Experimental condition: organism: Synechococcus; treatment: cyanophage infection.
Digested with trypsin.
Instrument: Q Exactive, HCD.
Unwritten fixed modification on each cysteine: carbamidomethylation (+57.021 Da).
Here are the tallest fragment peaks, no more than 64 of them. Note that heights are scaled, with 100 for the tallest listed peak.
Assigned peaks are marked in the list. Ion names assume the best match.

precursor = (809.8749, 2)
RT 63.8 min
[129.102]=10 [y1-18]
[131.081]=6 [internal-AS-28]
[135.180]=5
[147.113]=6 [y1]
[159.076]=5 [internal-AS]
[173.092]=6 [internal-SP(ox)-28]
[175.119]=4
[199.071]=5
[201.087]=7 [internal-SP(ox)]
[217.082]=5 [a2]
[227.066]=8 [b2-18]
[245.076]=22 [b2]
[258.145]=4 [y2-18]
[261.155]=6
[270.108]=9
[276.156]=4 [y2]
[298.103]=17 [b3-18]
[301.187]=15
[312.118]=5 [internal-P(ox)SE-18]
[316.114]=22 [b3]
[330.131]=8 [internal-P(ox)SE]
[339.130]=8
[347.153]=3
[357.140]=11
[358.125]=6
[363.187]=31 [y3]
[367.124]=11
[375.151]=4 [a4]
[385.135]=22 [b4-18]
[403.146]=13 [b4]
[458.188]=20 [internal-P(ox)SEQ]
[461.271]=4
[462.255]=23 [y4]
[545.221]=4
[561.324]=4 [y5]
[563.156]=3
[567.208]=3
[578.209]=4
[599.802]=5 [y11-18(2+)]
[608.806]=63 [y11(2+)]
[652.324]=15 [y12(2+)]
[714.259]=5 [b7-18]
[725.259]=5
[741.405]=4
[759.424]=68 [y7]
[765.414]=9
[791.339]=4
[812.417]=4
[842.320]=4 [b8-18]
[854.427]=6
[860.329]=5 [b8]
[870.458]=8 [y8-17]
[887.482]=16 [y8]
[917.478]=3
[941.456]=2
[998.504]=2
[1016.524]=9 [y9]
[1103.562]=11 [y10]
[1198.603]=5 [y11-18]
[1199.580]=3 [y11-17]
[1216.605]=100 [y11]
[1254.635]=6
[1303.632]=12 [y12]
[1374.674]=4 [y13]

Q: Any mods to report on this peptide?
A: Yes. Mods: oxidation on P5.

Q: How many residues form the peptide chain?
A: It contains 15 residues.

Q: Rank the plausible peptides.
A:
1. EDASP(ox)SEQPTVVSEK, 90%

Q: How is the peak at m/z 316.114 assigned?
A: The annotation at m/z 316.114 is b3, which stands for the first 3 residues (EDA), charge 1+.

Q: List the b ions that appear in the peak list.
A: b2, b3, b4 and b8.

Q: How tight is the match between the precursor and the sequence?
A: Since the calculated m/z is 809.8758, the error works out to -1.1 ppm.